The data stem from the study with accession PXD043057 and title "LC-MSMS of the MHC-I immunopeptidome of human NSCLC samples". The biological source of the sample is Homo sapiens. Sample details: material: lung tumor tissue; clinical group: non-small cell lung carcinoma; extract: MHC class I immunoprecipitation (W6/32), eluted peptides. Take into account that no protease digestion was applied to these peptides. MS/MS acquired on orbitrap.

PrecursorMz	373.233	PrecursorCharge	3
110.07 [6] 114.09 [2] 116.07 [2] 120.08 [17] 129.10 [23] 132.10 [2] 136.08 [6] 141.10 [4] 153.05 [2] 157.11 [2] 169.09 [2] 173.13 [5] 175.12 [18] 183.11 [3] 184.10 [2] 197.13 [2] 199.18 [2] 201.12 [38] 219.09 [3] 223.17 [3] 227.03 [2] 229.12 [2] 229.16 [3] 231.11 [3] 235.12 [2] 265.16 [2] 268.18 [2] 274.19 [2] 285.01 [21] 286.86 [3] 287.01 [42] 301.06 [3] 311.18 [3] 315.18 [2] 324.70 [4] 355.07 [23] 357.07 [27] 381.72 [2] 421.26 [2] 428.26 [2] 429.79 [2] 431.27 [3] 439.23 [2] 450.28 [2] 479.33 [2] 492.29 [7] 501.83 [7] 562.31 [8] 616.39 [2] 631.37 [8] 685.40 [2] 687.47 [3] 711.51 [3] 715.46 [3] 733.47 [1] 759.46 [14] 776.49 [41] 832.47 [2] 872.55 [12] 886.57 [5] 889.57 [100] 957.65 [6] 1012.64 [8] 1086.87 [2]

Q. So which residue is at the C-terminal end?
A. The residue is arginine (R).

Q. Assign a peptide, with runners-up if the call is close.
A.
1. DLLKRAFVR: 99%

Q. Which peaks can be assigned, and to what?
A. Imm-F at 120.08, y1-H2O at 157.11, y1 at 175.12, a2 at 201.12, b2 at 229.12, y2 at 274.19, y5++ at 324.70, y3 at 421.26, y4 at 492.29, y8++ at 501.83, y5-NH3 at 631.37, y6-NH3 at 759.46, y6 at 776.49, y7-NH3 at 872.55, y7 at 889.57